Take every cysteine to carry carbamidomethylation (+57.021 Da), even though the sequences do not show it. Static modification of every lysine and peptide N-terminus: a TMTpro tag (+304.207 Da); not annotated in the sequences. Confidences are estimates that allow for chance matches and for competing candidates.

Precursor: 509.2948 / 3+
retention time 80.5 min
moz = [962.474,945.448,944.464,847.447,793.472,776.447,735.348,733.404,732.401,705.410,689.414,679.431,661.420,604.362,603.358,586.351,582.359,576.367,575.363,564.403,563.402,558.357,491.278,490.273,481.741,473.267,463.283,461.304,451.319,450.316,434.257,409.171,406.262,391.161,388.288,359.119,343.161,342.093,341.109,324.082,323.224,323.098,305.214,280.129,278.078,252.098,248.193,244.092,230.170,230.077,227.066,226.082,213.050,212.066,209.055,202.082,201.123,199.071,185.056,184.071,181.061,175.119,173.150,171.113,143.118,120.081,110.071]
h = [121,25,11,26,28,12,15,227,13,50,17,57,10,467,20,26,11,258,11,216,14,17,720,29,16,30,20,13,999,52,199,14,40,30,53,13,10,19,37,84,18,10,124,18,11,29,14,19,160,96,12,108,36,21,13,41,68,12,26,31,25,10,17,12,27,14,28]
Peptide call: EGLENDLK
Probability: 99%
Modified residues: only the fixed ones
Chemical formula: C54[13C]14H114N12[15N]4O22
Calculated mass: 1524.8645 Da
Precursor mass error: -1.2 ppm
Share of listed intensity explained: 80%
Bond coverage: 7 of 7
Species: Homo sapiens
Precursor neutral mass: 1524.863 Da
Identified fragments: int(GL-CO) at 143.12; int(GL) at 171.11; int(ND-CO) at 202.08; int(EN-H2O) at 226.08; int(ND) at 230.08; int(EN) at 244.09; intact tag at 305.21; int(END-H2O) at 341.11; int(NDL) at 343.16; int(END) at 359.12; a1 at 406.26; b1 at 434.26; y1 at 451.32; a2 at 463.28; b2-H2O at 473.27; b2 at 491.28; y2 at 564.40; a3 at 576.37; b3-H2O at 586.35; b3 at 604.36; y3-H2O at 661.42; y3 at 679.43; a4 at 705.41; b4 at 733.40; y4-NH3 at 776.45; y4 at 793.47; b5 at 847.45; b6-H2O at 944.46; b6-NH3 at 945.45; b6 at 962.47

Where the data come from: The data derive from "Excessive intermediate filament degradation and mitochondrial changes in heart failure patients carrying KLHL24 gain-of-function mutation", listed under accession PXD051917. Derived from Homo sapiens. Digest: trypsin. The instrument was Orbitrap Exploris 480, and the fragmentation method was HCD.